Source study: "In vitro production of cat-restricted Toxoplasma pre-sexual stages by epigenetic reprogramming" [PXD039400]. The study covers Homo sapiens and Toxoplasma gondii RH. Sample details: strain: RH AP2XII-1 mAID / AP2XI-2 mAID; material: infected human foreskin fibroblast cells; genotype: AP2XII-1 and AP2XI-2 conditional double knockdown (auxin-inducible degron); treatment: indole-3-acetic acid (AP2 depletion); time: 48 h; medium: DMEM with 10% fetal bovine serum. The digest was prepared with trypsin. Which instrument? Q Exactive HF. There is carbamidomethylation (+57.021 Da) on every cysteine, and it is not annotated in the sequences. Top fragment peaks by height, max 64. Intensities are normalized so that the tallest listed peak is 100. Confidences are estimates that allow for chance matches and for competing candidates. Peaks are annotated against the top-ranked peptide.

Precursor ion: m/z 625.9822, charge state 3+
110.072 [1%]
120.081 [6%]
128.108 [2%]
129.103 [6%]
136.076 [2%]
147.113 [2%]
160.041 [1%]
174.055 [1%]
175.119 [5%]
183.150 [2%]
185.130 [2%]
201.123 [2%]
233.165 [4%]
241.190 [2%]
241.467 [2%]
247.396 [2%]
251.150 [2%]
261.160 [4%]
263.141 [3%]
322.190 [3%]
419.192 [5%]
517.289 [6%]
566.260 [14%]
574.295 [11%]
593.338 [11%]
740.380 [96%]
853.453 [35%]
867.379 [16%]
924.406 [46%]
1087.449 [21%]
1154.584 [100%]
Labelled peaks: 110.072: immonium H, 120.081: immonium F, 129.103: a2, 175.119: y1, 201.123: LS internal, 233.165: LF-CO internal, 251.150: HL internal, 261.160: LF internal, 322.190: y2, 419.192: LSW[Dioxidation] internal, 566.260: SW[Dioxidation]LF internal, 740.380: y5, 853.453: y6, 924.406: b9, 1154.584: y9
Potential peptides: {"GVGEEHLSDVLSW[Dioxidation]LFR": "40%"}